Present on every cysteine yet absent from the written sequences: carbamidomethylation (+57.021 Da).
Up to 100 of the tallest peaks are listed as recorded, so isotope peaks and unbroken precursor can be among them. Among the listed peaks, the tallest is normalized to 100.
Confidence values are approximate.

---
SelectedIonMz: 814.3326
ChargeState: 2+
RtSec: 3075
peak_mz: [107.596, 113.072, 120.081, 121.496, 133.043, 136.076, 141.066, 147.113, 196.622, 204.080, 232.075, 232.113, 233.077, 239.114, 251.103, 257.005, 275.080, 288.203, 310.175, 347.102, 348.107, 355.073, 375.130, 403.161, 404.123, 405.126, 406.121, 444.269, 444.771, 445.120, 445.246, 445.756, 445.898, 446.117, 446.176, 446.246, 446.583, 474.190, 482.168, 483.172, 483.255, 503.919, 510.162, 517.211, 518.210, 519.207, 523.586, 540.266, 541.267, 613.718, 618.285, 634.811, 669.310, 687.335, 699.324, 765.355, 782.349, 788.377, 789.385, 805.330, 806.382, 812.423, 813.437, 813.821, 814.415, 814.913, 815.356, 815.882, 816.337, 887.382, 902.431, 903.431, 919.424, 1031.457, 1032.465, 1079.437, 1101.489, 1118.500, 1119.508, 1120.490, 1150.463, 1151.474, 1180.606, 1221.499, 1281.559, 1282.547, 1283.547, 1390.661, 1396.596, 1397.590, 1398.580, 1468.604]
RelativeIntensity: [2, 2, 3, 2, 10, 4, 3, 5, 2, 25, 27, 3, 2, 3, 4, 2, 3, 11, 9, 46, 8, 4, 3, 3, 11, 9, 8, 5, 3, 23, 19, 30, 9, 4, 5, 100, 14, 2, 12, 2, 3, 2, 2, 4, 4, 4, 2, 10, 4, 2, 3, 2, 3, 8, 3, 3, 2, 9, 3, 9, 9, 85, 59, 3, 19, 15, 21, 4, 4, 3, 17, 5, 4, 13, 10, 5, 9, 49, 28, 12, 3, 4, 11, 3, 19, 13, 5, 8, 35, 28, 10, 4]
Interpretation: CADYSENTFTEYK
Match probability: 99%
Modifications: only the fixed ones; Elemental formula: C70H98N16O27S; Calculated monoisotopic mass: 1626.6508 Da; Matched intensity: 40%; Bonds covered: 10 of 12; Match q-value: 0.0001; Measured neutral mass: 1626.651 Da
Peak annotations:
imm F: 120.081
a1: 133.043
imm Y: 136.076
y1: 147.113
a2: 204.080
b2: 232.075
b2 13C: 233.077
y2: 310.175
b3: 347.102
b3 13C: 348.107
a4: 482.168
a4 13C: 483.172
b4: 510.162
y4: 540.266
y4 13C: 541.267
y5: 687.335
y6: 788.377
y6 13C: 789.385
parent-H2O 2+: 805.330
y7: 902.431
y7 13C: 903.431
y8: 1031.457
y8 13C: 1032.465
y9-NH3: 1101.489
y9: 1118.500
y9 13C: 1119.508
y10: 1281.559
y11: 1396.596
y11 13C: 1397.590

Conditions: Sample origin: Homo sapiens. Conditions of this sample: material: tracheal aspirate; clinical group: intubated premature infant with lung injury. Digestion: trypsin. Instrument used: Q Exactive. Fragmentation used: HCD.